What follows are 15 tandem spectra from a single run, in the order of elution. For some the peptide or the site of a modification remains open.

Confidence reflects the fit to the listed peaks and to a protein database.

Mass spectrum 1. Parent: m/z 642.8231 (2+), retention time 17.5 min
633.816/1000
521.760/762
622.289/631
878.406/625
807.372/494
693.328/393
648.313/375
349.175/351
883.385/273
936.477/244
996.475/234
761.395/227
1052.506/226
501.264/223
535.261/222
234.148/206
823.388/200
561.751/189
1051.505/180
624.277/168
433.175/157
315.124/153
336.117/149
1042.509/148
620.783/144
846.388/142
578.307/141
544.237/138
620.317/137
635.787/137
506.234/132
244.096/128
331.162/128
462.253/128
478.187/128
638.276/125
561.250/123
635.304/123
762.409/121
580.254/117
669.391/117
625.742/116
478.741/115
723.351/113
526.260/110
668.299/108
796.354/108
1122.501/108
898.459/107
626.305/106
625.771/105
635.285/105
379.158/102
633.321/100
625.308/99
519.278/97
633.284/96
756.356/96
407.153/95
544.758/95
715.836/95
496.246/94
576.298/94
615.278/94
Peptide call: EISGHIEGIN[Deamidated]SK [near certain, 98%]
Calculated monoisotopic mass: 1283.6357 Da
Precursor error: -3.2 ppm
Cleavages seen: 9 of 11
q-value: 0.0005
Order not shown by the fragments: S3-G4, S11-K12
Annotated peaks: 633.82 [p-H2O++] | 521.76 [y10++] | 648.31 [y6] | 349.18 [y3] | 936.48 [b9] | 761.40 [y7] | 1052.51 [b10 13C] | 501.26 [y5-H2O] | 234.15 [y2] | 823.39 [b8] | 1051.51 [b10] | 1042.51 [y10] | 578.31 [y11++] | 506.23 [b5-H2O] | 331.16 [y3-H2O] | 462.25 [y4] | 561.25 [b11-NH3++] | 526.26 [b10++] | 898.46 [y8] | 519.28 [y5]

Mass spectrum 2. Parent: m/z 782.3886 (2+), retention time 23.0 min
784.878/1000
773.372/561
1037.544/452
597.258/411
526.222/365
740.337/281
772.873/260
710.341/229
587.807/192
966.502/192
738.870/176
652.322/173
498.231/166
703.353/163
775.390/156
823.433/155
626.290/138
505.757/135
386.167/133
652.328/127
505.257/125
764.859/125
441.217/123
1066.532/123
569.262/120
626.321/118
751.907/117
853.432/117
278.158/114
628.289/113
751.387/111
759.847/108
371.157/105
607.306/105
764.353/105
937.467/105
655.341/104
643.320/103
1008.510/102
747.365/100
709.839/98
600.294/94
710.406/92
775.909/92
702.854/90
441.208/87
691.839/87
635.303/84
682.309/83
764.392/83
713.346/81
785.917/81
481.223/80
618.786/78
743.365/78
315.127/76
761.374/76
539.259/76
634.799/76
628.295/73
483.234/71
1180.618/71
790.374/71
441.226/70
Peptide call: SATEHAILNANYMK as its M+1 isotope [very likely, 90%]
Calculated monoisotopic mass: 1561.7559 Da
Cleavages seen: 11 of 13
Order not shown by the fragments: S1-A2, M13-K14
Annotated peaks: 773.37 [p-NH3++] | 1037.54 [y9] | 597.26 [b6] | 526.22 [b5] | 740.34 [y6] | 772.87 [p-H2O++] | 710.34 [b7] | 587.81 [y10++] | 966.50 [y8] | 498.23 [a5] | 703.35 [y12++ 13C] | 823.43 [b8] | 626.29 [y5] | 652.33 [y11++] | 441.22 [y3] | 853.43 [y7] | 278.16 [y2] | 371.16 [b4-H2O] | 937.47 [b9] | 643.32 [b12++] | 1008.51 [b10] | 702.85 [y12++] | 635.30 [b12-NH3++ 13C] | 634.80 [b12-NH3++]

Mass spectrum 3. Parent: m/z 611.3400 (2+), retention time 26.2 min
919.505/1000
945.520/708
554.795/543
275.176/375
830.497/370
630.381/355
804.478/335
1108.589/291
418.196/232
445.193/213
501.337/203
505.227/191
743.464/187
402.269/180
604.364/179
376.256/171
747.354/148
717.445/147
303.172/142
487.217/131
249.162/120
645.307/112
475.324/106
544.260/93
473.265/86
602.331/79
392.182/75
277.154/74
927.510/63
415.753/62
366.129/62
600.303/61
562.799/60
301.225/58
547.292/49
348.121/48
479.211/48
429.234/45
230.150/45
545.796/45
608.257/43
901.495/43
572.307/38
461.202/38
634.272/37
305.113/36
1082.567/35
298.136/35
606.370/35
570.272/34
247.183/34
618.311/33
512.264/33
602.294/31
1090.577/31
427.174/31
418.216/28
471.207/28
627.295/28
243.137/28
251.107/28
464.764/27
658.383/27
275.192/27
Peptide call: unknown

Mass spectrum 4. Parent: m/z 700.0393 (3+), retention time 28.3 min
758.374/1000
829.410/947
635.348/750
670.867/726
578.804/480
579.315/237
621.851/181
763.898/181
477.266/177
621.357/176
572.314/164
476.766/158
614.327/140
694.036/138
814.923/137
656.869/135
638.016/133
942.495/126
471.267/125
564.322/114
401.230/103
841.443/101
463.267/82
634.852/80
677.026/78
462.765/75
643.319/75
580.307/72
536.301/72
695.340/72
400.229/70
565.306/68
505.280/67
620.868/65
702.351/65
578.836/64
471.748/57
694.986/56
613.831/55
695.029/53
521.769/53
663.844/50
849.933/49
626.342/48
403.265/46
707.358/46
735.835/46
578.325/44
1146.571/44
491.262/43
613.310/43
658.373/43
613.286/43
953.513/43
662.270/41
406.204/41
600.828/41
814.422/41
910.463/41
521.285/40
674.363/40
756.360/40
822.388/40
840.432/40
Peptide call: ADGN[Deamidated]RKPVIGFIAGETAPAGR [likely, 80%]
Annotated peaks: 758.37 [y8] | 829.41 [y9] | 635.35 [b12++] | 670.87 [b13++] | 578.80 [b11++] | 763.90 [b15++] | 477.27 [b9++ 13C] | 572.31 [y6] | 476.77 [b9++] | 694.04 [p-H2O+++] | 638.02 [y19+++] | 942.50 [y10] | 471.27 [y5] | 643.32 [b6] | 400.23 [y4] | 505.28 [b10++] | 471.75 [y10++] | 849.93 [b17++] | 626.34 [b12-H2O++] | 1146.57 [y12] | 406.20 [y9-H2O++] | 814.42 [b16++]

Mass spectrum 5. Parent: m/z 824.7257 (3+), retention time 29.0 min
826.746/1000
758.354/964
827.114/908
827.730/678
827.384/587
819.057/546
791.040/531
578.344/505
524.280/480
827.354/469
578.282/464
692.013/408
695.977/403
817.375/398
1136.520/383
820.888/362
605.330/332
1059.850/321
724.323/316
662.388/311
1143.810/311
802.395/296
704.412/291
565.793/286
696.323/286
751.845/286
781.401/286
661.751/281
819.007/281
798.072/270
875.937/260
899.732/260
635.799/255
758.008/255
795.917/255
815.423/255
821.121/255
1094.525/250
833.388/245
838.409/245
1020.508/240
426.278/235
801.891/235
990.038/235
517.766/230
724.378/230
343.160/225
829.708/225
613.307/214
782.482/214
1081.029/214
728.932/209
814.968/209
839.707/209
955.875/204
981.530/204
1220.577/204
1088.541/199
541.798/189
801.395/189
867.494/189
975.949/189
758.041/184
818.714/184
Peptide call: TVSVHYEGSLEN[Deamidated]GKVFDSSYPR [likely, 70%]
Annotated peaks: 819.06 [p-NH3+++] | 791.04 [y21+++] | 524.28 [b5] | 578.28 [y10++] | 1136.52 [y20++] | 724.32 [y6] | 802.40 [b15++ 13C2] | 751.85 [b14++] | 635.80 [y11++] | 801.89 [b15++ 13C] | 801.40 [b15++] | 975.95 [b18++] | 818.71 [p-H2O+++]

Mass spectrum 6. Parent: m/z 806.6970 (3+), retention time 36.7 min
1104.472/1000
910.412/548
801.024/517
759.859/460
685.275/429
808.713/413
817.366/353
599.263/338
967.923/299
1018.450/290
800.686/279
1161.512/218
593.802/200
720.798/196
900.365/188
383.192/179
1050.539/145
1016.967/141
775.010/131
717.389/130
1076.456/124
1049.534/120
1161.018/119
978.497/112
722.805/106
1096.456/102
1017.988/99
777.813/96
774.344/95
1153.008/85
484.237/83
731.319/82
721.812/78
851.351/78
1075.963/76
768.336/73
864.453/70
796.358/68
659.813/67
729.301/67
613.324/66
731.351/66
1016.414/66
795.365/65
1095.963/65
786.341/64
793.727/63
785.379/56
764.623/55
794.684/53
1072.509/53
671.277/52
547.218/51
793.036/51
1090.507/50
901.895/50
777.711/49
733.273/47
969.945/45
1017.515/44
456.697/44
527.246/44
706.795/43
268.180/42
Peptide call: PLGDTDWNGSGM[Oxidation]HANFSNNVLR [very likely, 85%]
Calculated monoisotopic mass: 2417.0819 Da
Precursor error: -5.2 ppm
Cleavages seen: 9 of 21
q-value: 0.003
Order not shown by the fragments: N8-G11, M12-N19, V20-R22
Annotated peaks: 1104.47 [y20++] | 910.41 [y16++] | 801.02 [p-NH3+++] | 817.37 [y15++] | 599.26 [b6] | 967.92 [y17++] | 1018.45 [y18++] | 800.69 [p-H2O+++] | 1161.51 [y21++ 13C] | 383.19 [b4] | 1076.46 [y19++ 13C] | 1161.02 [y21++] | 1096.46 [y20-NH3++ 13C] | 774.34 [y21+++] | 484.24 [b5] | 1075.96 [y19++] | 659.81 [y11++] | 1016.41 [b19++] | 1095.96 [y20-NH3++] | 785.38 [y15-CH4SO++] | 901.90 [y16-NH3++] | 1017.52 [y9-NH3]

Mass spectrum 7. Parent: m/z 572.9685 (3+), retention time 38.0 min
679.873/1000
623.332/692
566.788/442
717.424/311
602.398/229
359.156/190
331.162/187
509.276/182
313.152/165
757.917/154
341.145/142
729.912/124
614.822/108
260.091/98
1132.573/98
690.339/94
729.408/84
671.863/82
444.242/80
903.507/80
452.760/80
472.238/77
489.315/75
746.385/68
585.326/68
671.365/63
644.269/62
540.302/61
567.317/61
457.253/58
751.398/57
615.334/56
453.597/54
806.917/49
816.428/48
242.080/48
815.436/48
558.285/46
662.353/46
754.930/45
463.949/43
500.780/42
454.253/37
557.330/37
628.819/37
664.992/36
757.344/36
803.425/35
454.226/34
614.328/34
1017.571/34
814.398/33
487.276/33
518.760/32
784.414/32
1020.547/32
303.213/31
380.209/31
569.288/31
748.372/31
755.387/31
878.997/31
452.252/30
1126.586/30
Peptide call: SN[Deamidated]GVILDNWDLSVKR [near certain, 99%]
Calculated monoisotopic mass: 1715.8842 Da
Precursor error: -0.3 ppm
Cleavages seen: 12 of 14
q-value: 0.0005
Order not shown by the fragments: S12-V13, K14-R15
Annotated peaks: 679.87 [y11++] | 623.33 [y10++] | 566.79 [y9++] | 717.42 [y6] | 602.40 [y5] | 359.16 [b4] | 331.16 [a4] | 509.28 [y8++] | 757.92 [y13++] | 341.15 [b4-H2O] | 729.91 [y12++ 13C] | 614.82 [y10-NH3++] | 260.09 [b3] | 1132.57 [y9] | 729.41 [y12++] | 671.86 [y11-NH3++ 13C] | 444.24 [a5] | 903.51 [y7] | 472.24 [b5] | 489.32 [y4] | 585.33 [b6] | 671.37 [y11-NH3++] | 567.32 [b6-H2O] | 806.92 [y14-NH3++] | 242.08 [b3-H2O] | 815.44 [y14++] | 558.29 [y9-NH3++] | 557.33 [a6] | 454.23 [b5-H2O] | 614.33 [y10-H2O++] | 814.40 [b8] | 303.21 [y2] | 452.25 [y7++]

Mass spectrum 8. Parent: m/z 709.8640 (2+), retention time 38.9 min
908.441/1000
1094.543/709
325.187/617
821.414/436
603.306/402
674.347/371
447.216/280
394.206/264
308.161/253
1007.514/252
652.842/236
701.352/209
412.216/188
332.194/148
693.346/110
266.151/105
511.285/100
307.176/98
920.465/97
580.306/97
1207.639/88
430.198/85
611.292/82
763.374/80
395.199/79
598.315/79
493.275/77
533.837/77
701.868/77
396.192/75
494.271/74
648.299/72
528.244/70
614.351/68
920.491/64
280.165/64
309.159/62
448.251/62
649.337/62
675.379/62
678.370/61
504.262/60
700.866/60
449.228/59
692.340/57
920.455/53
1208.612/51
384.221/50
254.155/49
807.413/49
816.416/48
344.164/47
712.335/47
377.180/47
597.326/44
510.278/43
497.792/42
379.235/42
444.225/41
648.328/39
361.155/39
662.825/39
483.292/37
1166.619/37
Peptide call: NPISVSFAGVDANK [near certain, 99%]
Calculated monoisotopic mass: 1417.7201 Da
Precursor error: -4.7 ppm
Cleavages seen: 10 of 13
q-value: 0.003
Termini: one end was not made by the enzyme
Order not shown by the fragments: G9-V10, A12-K14
Annotated peaks: 908.44 [y9] | 1094.54 [y11] | 325.19 [b3] | 821.41 [y8] | 603.31 [y6] | 674.35 [y7] | 447.22 [y4] | 394.21 [b4-H2O] | 308.16 [b3-NH3] | 1007.51 [y10] | 652.84 [y13++] | 701.35 [p-NH3++] | 412.22 [b4] | 332.19 [y3] | 511.29 [b5] | 307.18 [b3-H2O] | 580.31 [b6-H2O] | 1207.64 [y12] | 430.20 [y4-NH3] | 395.20 [b4-NH3] | 598.32 [b6] | 493.28 [b5-H2O] | 504.26 [y10++] | 700.87 [p-H2O++] | 384.22 [a4] | 816.42 [b8] | 483.29 [a5]

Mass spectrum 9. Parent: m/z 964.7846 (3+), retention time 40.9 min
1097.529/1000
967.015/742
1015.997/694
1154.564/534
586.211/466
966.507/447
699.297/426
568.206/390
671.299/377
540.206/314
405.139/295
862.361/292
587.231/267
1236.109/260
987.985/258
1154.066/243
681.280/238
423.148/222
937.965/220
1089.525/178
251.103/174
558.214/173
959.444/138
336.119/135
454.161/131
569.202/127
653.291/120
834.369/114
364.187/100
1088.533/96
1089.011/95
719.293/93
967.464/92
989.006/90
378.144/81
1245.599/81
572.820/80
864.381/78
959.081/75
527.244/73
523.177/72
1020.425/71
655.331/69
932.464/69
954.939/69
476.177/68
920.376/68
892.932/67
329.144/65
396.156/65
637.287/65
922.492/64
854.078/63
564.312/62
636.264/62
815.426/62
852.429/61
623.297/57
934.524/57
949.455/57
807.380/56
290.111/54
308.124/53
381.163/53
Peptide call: N[Deamidated]GYSYIYGTGDAATVLYAEDKYDITK [very likely, 90%]
Calculated monoisotopic mass: 2891.3389 Da
Precursor error: -2.4 ppm
Cleavages seen: 8 of 25
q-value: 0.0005
Order not shown by the fragments: N1-Y3, G8-T9, G10-A12, A13-L16, Y17-K26
Annotated peaks: 1097.53 [y20++] | 1016.00 [y19++] | 1154.56 [y21++ 13C] | 586.21 [b5] | 699.30 [b6] | 568.21 [b5-H2O] | 671.30 [a6] | 405.14 [b4-H2O] | 862.36 [b7] | 1154.07 [y21++] | 681.28 [b6-H2O] | 423.15 [b4] | 251.10 [internal YS] | 558.21 [a5] | 336.12 [b3] | 834.37 [a7] | 364.19 [internal SYI] | 1088.53 [y20-H2O++] | 1089.01 [y20-NH3++] | 1245.60 [y10] | 1020.43 [b9] | 815.43 [y14++] | 623.30 [y10++] | 308.12 [a3]

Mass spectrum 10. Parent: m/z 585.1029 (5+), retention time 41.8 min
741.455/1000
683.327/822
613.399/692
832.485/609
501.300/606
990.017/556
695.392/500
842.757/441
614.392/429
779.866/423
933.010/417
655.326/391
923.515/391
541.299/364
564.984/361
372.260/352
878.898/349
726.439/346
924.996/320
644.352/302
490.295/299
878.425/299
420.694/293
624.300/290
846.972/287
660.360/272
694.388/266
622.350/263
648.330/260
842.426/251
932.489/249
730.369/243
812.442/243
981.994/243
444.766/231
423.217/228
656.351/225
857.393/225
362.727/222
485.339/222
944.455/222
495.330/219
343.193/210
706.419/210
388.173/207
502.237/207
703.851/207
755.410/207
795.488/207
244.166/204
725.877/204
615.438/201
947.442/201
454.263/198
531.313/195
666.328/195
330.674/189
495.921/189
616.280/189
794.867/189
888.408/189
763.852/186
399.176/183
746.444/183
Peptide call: IGQVHFNFN[Deamidated]GDAEKLQSFFQQIKPK [likely, 70%]; else IGQVHFN[Deamidated]FNGDAEKLQSFFQQIKPK [long shot, 15%]
Annotated peaks for the leading candidate: 741.46 [y6] | 613.40 [y5] | 990.02 [y17++] | 779.87 [b14++] | 923.52 [y16-H2O++] | 372.26 [y3] | 932.49 [y16++] | 444.77 [y7++] | 362.73 [y6-NH3++] | 485.34 [y4] | 244.17 [y2] | 399.18 [internal HFN] | 746.44 [y12++]

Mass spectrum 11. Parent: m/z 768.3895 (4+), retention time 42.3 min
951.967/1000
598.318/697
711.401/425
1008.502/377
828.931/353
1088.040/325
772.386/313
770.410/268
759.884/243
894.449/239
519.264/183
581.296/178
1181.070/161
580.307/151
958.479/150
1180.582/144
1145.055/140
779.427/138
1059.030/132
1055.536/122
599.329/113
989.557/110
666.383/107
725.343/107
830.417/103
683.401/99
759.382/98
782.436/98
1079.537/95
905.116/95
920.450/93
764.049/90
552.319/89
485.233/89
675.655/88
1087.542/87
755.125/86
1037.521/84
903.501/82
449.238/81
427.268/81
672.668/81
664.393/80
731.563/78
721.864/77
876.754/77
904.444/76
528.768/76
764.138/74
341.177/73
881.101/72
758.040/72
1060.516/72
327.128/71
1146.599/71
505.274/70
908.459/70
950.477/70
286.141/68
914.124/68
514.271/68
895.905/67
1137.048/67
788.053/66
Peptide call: QALLN[Deamidated]GIADGTIDMITSDHNPIDIEFKK [very likely, 85%]; else Q[Deamidated]ALLNGIADGTIDMITSDHNPIDIEFKK [long shot, 5%]
Localization is not certain.
Calculated monoisotopic mass: 3069.5329 Da
Precursor error: -1.3 ppm
Cleavages seen: 14 of 27
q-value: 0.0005
Order not shown by the fragments: Q1-G6, S17-N20, P21-I22, I24-K28
Annotated peaks for the leading candidate: 951.97 [y16++] | 598.32 [b6] | 711.40 [b7] | 1008.50 [y17++] | 828.93 [y14++] | 772.39 [y13++] | 894.45 [y15++] | 581.30 [b6-NH3] | 580.31 [b6-H2O] | 1180.58 [y21++] | 1145.06 [y20++] | 779.43 [y6] | 1059.03 [y18++] | 1055.54 [b11] | 989.56 [y8] | 782.44 [b8] | 1087.54 [y19++] | 1037.52 [b11-H2O] | 672.67 [y17+++] | 664.39 [y5] | 721.86 [y12++] | 764.14 [p-NH3++++] | 286.14 [internal LN[Deamidated]G]

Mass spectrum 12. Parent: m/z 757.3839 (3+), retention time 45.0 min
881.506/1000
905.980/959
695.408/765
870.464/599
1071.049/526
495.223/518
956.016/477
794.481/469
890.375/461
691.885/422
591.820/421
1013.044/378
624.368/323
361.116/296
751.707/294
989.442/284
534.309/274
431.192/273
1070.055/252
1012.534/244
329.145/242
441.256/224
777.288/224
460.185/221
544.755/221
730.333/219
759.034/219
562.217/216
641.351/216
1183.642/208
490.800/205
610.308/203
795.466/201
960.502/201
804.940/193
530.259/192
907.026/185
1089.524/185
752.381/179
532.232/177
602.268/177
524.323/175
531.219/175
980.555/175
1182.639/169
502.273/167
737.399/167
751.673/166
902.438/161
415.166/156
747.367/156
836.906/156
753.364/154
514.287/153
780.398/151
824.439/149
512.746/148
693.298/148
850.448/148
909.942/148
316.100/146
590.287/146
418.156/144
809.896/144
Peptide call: MN[Deamidated]NVAMDIVVDSVSVATTFKK [likely, 65%]; else MNN[Deamidated]VAMDIVVDSVSVATTFKK [long shot, 35%]
Localization is not certain.
Annotated peaks for the leading candidate: 881.51 [y8] | 905.98 [y17++] | 695.41 [y6] | 870.46 [y16++] | 794.48 [y7] | 890.38 [b8] | 591.82 [y11++] | 1013.04 [y19++ 13C] | 624.37 [y5] | 361.12 [b3] | 751.71 [p-NH3+++] | 989.44 [b9] | 534.31 [y10++] | 431.19 [internal AMDI] | 1070.06 [y20++] | 1012.53 [y19++] | 329.15 [internal N[Deamidated]NV] | 441.26 [y8++] | 777.29 [b7] | 460.19 [b4] | 641.35 [y12++] | 1183.64 [y11 13C] | 804.94 [y15++] | 531.22 [b5] | 1182.64 [y11]

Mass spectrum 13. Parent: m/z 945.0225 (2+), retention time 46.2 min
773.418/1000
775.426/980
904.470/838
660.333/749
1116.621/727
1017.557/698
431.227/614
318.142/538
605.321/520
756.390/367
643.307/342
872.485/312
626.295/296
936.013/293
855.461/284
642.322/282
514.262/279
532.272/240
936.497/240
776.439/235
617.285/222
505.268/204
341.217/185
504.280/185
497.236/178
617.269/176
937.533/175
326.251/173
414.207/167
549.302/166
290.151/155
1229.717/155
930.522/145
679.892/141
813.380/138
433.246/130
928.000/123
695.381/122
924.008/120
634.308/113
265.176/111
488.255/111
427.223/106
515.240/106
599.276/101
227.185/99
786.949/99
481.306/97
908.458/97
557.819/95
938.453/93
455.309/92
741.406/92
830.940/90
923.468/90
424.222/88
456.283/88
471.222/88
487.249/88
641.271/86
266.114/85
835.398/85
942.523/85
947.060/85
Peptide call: [Delta:H(2)C(2)]-QYLTQIVIEGITAAGGTK [very likely, 90%]
Calculated monoisotopic mass: 1888.0306 Da
Precursor error: -0.1 ppm
Cleavages seen: 11 of 17
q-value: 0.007
Order not shown by the fragments: Q1-Y2, G10-I11, A14-K18
Annotated peaks: 773.42 [b6] | 775.43 [y9] | 904.47 [y10] | 660.33 [b5] | 1116.62 [y12] | 1017.56 [y11] | 431.23 [b3] | 318.14 [b2] | 605.32 [y7] | 756.39 [b6-NH3] | 643.31 [b5-NH3] | 872.49 [b7] | 936.01 [p-H2O++] | 855.46 [b7-NH3] | 642.32 [b5-H2O] | 514.26 [b4-H2O] | 532.27 [b4] | 936.50 [p-NH3++] | 341.22 [internal QIV] | 504.28 [y6] | 414.21 [b3-NH3] | 290.15 [a2] | 1229.72 [y13] | 433.25 [y5] | 515.24 [b4-NH3] | 456.28 [internal LTQI] | 487.25 [y6-NH3]

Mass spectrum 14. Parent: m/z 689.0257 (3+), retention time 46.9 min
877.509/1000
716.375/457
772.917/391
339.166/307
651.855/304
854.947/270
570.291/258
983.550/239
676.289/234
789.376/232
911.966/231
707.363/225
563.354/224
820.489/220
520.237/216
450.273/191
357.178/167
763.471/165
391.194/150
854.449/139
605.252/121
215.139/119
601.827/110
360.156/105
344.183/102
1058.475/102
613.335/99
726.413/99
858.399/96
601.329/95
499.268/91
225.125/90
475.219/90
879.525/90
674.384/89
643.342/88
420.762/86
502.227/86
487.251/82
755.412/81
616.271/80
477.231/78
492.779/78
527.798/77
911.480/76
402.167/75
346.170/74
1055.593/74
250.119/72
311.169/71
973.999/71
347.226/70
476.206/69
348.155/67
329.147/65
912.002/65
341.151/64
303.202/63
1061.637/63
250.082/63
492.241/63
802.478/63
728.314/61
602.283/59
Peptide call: ELNYIETFAGSLLHELSK as its M+1 isotope [near certain, 99%]
Calculated monoisotopic mass: 2063.0575 Da
Cleavages seen: 10 of 17
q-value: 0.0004
Order not shown by the fragments: E1-N3, G10-L12, H14-E15, L16-K18
Annotated peaks: 716.38 [y13++] | 772.92 [y14++] | 339.17 [b3-H2O] | 651.86 [y12++] | 854.95 [y15++ 13C] | 983.55 [y9] | 520.24 [b4] | 357.18 [b3] | 391.19 [internal LNY] | 854.45 [y15++] | 215.14 [a2] | 601.83 [y11++ 13C] | 344.18 [internal IET] | 613.34 [y5] | 726.41 [y6] | 601.33 [y11++] | 225.13 [b2-H2O] | 643.34 [y12-NH3++] | 502.23 [b4-H2O] | 527.80 [y10++] | 347.23 [y3] | 492.24 [a4]

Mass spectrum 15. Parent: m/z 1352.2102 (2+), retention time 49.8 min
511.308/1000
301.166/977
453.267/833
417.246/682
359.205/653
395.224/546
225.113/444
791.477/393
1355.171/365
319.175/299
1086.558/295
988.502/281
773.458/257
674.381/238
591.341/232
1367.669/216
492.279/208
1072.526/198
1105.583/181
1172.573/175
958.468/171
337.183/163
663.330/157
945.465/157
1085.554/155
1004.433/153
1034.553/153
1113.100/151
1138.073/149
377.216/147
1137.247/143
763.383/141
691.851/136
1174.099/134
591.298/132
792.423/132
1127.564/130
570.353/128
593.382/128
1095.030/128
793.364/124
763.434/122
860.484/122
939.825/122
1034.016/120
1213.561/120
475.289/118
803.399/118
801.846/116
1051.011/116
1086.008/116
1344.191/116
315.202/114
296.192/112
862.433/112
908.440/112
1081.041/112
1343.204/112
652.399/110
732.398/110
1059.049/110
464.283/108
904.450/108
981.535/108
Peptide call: SKYIVTVSTGATGVADYLLTADDITK as its M+1 isotope [toss-up, 50%]
Annotated peaks: 791.48 [b7] | 773.46 [b7-H2O] | 674.38 [b6-H2O] | 591.34 [b5] | 492.28 [b4] | 1105.58 [b22-NH3++] | 763.38 [y7] | 591.30 [y5] | 860.48 [b8-H2O] | 862.43 [y17++] | 1343.20 [p-NH3++] | 464.28 [a4] | 904.45 [y18-NH3++]

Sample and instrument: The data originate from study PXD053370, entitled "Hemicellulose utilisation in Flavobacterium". Sample organism: Flavobacterium sp. F52. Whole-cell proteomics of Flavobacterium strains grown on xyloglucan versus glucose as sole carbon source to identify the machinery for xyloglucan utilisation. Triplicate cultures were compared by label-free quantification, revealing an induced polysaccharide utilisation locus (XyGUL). Conditions of this sample: strain: DSM2064 (UW101); material: whole cells; medium: minimal A medium with glucose. Protein digestion was performed with trypsin. Note that the instrument was Orbitrap Fusion.